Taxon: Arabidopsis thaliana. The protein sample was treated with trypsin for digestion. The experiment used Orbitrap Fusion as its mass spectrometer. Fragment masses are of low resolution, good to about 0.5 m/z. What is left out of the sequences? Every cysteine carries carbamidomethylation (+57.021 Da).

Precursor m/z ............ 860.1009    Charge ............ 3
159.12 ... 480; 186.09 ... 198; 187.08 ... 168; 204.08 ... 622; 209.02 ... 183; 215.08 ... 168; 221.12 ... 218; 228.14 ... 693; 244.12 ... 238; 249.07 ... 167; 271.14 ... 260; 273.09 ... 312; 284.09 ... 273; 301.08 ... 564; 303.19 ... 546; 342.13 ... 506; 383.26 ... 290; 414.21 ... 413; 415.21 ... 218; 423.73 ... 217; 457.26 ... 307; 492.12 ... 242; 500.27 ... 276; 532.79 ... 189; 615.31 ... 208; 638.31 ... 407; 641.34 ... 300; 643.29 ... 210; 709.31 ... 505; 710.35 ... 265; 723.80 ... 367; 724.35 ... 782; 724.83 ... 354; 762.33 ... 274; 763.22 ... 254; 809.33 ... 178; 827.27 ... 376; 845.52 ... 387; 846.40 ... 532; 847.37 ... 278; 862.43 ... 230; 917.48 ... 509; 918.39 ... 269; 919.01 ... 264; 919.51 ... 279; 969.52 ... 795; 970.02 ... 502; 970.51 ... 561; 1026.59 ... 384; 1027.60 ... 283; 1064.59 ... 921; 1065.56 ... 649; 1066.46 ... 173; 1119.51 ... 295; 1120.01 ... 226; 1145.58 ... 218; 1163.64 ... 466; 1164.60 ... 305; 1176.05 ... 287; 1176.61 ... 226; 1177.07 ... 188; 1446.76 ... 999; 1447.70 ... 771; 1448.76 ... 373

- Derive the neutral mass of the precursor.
  Evaluating 3 × (m/z − 1.00728) gives 2577.281 Da.

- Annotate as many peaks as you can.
  imm(W) at 159.12, y2-H2O at 186.09, y2 at 204.08, b2 at 228.14, y3 at 303.19, b3 at 342.13, y8++ at 423.73, a4 at 500.27, y10++ at 532.79, b10++ at 615.31, y6 at 638.31, b5 at 641.34, y7 at 709.31, y7 iso1 at 710.35, y13++ at 724.35, y21+++ at 827.27, y15++ at 845.52, y8 at 846.40, y8 iso1 at 847.37, y9 at 917.48, y9 iso1 at 918.39, y16++ at 919.01, y17++ at 969.52, y10 at 1064.59, y10 iso1 at 1065.56, y19++ at 1119.51, y11-H2O at 1145.58, y11 at 1163.64, y11 iso1 at 1164.60, y20++ at 1176.05, y13 at 1446.76, y13 iso1 at 1447.70

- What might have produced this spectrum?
  1. VKNWITFNEPWVFAHAGYDVGK (confidence 0.99)